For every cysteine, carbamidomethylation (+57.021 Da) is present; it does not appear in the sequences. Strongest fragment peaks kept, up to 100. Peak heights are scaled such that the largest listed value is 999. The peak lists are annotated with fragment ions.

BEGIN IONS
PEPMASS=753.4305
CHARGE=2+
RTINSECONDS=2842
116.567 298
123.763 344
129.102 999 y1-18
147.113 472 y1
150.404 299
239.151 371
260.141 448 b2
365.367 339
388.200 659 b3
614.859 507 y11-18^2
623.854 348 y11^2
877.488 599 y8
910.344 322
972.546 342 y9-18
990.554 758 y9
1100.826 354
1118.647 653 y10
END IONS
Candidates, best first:
#1 MKQKIEQAAAFIK (prob. 90%)
Modifications: none
Elemental formula: C68H116N18O18S
Calculated monoisotopic mass: 1504.8436 Da
Intensity explained: 71%
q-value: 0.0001
Residues the ladder does not order: M1-K2, E6-I12

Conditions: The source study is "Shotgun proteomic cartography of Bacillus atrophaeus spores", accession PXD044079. The sample was obtained from Bacillus atrophaeus ATCC 9372. Experimental condition: strain: ATCC 9372; material: spores; extract: SDS-PAGE single band, trypsin digest. Digestion: trypsin. Instrument used: Q Exactive HF.